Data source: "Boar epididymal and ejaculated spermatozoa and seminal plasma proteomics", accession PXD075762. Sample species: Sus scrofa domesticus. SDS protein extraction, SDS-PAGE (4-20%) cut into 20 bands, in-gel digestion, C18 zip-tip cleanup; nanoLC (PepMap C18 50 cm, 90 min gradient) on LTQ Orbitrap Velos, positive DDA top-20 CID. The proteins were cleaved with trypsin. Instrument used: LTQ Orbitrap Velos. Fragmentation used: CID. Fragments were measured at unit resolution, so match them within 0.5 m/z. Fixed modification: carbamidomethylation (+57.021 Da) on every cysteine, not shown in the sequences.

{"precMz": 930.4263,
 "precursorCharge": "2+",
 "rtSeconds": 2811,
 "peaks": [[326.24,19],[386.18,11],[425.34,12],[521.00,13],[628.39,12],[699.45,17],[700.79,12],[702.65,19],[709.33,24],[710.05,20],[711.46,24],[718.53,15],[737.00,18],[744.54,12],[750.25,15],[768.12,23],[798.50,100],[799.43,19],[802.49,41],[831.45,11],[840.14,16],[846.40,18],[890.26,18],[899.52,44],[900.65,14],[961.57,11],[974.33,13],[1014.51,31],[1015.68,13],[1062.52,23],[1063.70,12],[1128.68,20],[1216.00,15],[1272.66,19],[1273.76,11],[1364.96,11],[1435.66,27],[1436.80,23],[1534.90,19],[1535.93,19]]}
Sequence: GIAGREDVTDNSGYVSGY, firm
Formula: C78H118N22O31; Mass error: +2.5 ppm; Intensity explained: 70%; Cleavages seen: 9 of 17; Species: Sus scrofa; Precursor neutral mass: 1858.838 Da; Peptide ends: one end was not made by the enzyme; Order taken from the database: G1-D7, S12-G13, S16-G17
Ion assignments: y3 at 326.24 | y4 at 425.34 | y8 at 846.40 | y9 at 961.57 | y10 at 1062.52 | b7 at 699.45 | b8 at 798.50 | b9 at 899.52 | b10 at 1014.51 | b11 at 1128.68 | b13 at 1272.66 | b14 at 1435.66 | b14^2 at 718.53 | b15 at 1534.90 | b15^2 at 768.12 | b17^2 at 840.14 | b16-H2O^2 at 802.49 | b8 isotope at 799.43 | b9 isotope at 900.65 | b10 isotope at 1015.68 | y10 isotope at 1063.70 | b13 isotope at 1273.76 | b14 isotope at 1436.80 | b15 isotope at 1535.93